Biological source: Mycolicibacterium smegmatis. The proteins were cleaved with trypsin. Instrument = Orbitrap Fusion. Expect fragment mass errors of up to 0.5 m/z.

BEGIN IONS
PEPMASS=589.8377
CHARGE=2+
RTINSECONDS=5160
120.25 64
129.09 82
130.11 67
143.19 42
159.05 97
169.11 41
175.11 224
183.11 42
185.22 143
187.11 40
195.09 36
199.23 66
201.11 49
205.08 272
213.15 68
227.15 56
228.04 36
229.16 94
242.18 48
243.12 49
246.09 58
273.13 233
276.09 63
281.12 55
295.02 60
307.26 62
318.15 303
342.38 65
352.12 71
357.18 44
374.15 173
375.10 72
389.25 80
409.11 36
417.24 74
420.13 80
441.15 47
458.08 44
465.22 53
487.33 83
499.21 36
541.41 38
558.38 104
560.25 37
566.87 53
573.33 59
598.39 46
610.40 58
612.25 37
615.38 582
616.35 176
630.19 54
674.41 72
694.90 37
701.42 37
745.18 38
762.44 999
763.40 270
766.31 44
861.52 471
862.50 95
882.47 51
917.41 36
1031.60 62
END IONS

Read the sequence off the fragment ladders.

A neutral mass of 1177.661 Da follows from the precursor at m/z 589.8377 with charge 2+.

Series: y; read from: C-terminus; start: water plus a proton (19.018):
y1 175.11: +156.09 = R
y2 246.09: +70.98 = A
y 374.15: +128.06 = possibly K/Q, or A + G (order not shown)
y 487.33: +113.18 = L/I
y 558.38: +71.05 = A
y 615.38: +57.00 = G
y 762.44: +147.06 = F
y 861.52: +99.08 = V
y 1031.60: +170.08 = possibly A + V, or G + L/I (order not shown)
From the last y ion up to MH+: 147.07 = F

Beginning at a proton (1.007), read the b ions from the N-terminus:
b2 205.08: +204.07 = possibly F + G, or G + M(+15.99) (order not shown)
b3 318.15: +113.07 = L/I
b4 417.24: +99.09 = V
b 862.50: +445.26 = residues left unassigned
Whole peptide (MH+, less water) minus the last b ion: 298.16 = residues left unassigned

b 205.08 plus y 1031.60 differs from the neutral mass plus two protons by 57.00 = G
b 862.50 plus y 374.15 differs from the neutral mass plus two protons by 56.97 = G
b 862.50 plus y 246.09 differs from the neutral mass plus two protons by 71.09 = A

FGIVFGALGAAR matches; calculated mass 1177.661 Da. These steps cannot tell L from I.

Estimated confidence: 0.99
Assigned peaks:
762.44,y8
615.38,y7
861.52,y9
318.15,b3
205.08,b2
763.40,y8 iso1
175.11,y1
616.35,y7 iso1
374.15,y4
558.38,y6
862.50,b9
229.16,y2-NH3
487.33,y5
389.25,a4
417.24,b4
674.41,b7-H2O
1031.60,y11
246.09,y2
598.39,y7-NH3
357.18,y4-NH3
187.11,b2-H2O
541.41,y6-NH3